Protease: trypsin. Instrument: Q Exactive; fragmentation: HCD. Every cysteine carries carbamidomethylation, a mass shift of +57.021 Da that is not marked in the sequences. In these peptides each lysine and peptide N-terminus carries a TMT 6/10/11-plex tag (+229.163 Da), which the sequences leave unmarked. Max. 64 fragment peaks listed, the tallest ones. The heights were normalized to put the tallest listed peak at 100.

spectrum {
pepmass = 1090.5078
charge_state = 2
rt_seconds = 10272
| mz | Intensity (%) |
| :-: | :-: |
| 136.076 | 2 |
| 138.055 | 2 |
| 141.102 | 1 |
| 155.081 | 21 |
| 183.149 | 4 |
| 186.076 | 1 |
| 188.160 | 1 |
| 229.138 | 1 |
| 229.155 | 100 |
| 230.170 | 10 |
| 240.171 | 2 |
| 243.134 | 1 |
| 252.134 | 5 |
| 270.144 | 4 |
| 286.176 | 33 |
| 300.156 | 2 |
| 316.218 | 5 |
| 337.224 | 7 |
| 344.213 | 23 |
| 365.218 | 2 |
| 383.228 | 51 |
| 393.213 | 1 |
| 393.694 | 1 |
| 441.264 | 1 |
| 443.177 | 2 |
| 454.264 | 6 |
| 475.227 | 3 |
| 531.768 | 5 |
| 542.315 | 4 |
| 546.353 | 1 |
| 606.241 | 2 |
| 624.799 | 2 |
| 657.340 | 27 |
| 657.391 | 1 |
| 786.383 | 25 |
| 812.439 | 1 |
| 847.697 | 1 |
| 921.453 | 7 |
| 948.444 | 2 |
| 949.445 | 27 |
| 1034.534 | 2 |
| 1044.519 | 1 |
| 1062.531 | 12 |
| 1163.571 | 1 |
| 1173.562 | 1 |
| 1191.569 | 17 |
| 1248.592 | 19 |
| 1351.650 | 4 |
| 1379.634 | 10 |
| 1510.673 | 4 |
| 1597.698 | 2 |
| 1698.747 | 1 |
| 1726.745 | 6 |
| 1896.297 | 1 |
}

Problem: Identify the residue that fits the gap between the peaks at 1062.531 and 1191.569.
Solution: Spacing 129.038 -> glutamate (E), residue mass 129.043.

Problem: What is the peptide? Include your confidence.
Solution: NPTDEYLEGMMSEAPGPI
Confidence: 99%

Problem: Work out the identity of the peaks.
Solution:
229.155,y_2
286.176,y_3
383.228,y_4
454.264,y_5
344.213,b_1
441.264,b_2
542.315,b_3
657.340,b_4
786.383,b_5
949.445,b_6
1062.531,b_7
1191.569,b_8
1248.592,b_9
1379.634,b_10
1510.673,b_11
1597.698,b_12
1726.745,b_13
365.218,y_4-H2O
1044.519,b_7-H2O
1173.562,b_8-H2O
316.218,a_1
921.453,a_6
1034.534,a_7
1163.571,a_8
1698.747,a_13
155.081,internal PG
243.134,internal LE
252.134,internal PGP
300.156,internal LEG
443.177,internal PTDE
606.241,internal PTDEY
136.076,immonium Y
230.170,whole tag

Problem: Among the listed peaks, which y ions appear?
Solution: y2, y3, y4 and y5.